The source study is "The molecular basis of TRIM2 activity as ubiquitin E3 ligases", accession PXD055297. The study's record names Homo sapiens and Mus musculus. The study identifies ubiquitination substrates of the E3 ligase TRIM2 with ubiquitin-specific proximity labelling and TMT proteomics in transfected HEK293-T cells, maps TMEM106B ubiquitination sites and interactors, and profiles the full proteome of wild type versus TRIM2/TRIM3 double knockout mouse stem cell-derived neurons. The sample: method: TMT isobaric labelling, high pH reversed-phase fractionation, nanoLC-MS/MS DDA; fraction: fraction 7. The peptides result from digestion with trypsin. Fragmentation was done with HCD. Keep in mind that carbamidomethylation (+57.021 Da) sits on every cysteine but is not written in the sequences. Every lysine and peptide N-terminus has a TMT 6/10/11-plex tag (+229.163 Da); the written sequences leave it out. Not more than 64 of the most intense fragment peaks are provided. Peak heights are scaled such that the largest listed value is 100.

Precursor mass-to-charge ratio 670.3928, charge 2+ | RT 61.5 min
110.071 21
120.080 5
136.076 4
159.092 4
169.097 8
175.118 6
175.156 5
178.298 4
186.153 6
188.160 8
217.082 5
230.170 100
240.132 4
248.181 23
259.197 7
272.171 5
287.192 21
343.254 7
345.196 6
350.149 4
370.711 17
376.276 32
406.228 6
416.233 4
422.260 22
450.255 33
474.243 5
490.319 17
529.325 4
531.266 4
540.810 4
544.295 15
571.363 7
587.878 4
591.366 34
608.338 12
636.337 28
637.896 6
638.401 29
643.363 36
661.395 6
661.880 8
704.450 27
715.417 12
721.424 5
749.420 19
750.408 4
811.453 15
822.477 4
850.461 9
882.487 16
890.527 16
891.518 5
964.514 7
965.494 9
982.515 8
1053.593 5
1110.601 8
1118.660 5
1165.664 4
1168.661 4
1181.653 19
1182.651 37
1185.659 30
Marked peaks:
| m/z | ion |
|---|---|
| 376.276 | y(1) |
| 490.319 | y(2) |
| 591.366 | y(3) |
| 704.450 | y(4) |
| 890.527 | y(5) |
| 1053.593 | y(6) |
| 287.192 | b(1) |
| 450.255 | b(2) |
| 636.337 | b(3) |
| 749.420 | b(4) |
| 850.461 | b(5) |
| 964.514 | b(6) |
| 259.197 | a(1) |
| 422.260 | a(2) |
| 608.338 | a(3) |
| 721.424 | a(4) |
| 822.477 | a(5) |
| 661.880 | prec-NH3²⁺ |
| 136.076 | Y immonium |
| 159.092 | W immonium |
| 230.170 | cleaved tag |
Candidates:
1) GYWLTNK (99%)
Formula: C58[13C]8H100N12[15N]2O15
Theoretical neutral mass: 1338.7702 Da
Cleavages seen: 6 of 6
Precursor neutral mass: 1338.771 Da